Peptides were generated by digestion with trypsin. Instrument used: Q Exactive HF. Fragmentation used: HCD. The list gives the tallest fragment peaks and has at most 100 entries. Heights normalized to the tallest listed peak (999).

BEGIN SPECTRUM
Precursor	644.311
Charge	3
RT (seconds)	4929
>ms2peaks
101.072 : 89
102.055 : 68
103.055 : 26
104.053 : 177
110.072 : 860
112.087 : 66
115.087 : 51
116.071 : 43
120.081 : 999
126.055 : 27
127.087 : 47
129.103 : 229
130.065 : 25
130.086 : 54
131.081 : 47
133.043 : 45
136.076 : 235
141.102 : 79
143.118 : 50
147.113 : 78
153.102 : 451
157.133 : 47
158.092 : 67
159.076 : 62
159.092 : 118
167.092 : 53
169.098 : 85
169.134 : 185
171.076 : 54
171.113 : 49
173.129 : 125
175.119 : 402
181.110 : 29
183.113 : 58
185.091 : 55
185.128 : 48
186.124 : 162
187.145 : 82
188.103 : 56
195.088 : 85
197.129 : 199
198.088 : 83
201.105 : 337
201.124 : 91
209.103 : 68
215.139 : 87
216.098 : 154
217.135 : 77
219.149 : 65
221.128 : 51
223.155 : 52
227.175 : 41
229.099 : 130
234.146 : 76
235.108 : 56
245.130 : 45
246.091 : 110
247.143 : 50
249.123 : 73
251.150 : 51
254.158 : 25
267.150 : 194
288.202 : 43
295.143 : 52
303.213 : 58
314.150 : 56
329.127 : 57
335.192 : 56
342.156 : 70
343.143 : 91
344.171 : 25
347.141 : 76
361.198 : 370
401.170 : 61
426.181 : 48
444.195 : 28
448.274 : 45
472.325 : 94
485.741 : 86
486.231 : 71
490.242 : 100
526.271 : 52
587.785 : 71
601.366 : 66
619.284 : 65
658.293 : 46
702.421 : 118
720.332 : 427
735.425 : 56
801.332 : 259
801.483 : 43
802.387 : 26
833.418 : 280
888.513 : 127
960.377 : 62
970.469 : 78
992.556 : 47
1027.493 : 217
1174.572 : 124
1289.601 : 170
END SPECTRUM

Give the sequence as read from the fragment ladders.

The precursor has m/z 644.311 and charge 3+, which gives a neutral mass of 1929.911 Da.

The y series is read from the C-terminus and starts from water plus a proton (19.018):
y1 175.119: +156.101 = R
y2 361.198: +186.079 = W
y3 490.242: +129.044 = E
y4 619.284: +129.042 = E
y5 720.332: +101.048 = T
y6 833.418: +113.086 = L/I
y7 970.469: +137.051 = H
y8 1027.493: +57.024 = G
y9 1174.572: +147.079 = F
y10 1289.601: +115.029 = D
Between the last y ion and the whole peptide (MH+): 641.32 = unidentified residues

That gives <gap 641.32>DFGHLTEEWR; these steps do not settle the rest. Any L could be I.

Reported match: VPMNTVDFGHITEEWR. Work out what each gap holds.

VPMNTV weighs 641.321, for the gap of 641.32.
Peptide mass: 1929.904 Da (calculated).

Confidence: 99%
Ion assignments:
* 102.055 = immonium E
* 104.053 = immonium M
* 110.072 = immonium H
* 112.087 = immonium R-NH3
* 120.081 = immonium F
* 158.092 = y1-NH3
* 159.092 = immonium W
* 167.092 = internal GH-CO
* 169.134 = a2
* 173.129 = internal TV-CO
* 175.119 = y1
* 183.113 = internal TV-H2O
* 187.145 = internal IT-CO
* 188.103 = internal NT-CO
* 195.088 = internal GH
* 197.129 = b2
* 198.088 = internal NT-H2O
* 201.105 = internal PM-CO
* 201.124 = internal TV
* 215.139 = internal IT
* 216.098 = internal NT
* 223.155 = internal HI-CO
* 229.099 = internal PM
* 246.091 = internal MN
* 251.150 = internal HI
* 329.127 = internal MNT-H2O
* 342.156 = internal FGH
* 343.143 = internal PMN
* 344.171 = y2-NH3
* 347.141 = internal MNT
* 361.198 = y2
* 444.195 = internal PMNT
* 485.741 = y7++
* 490.242 = y3
* 587.785 = y9++
* 619.284 = y4
* 720.332 = y5
* 802.387 = y13++
* 833.418 = y6
* 970.469 = y7
* 1027.493 = y8
* 1174.572 = y9
* 1289.601 = y10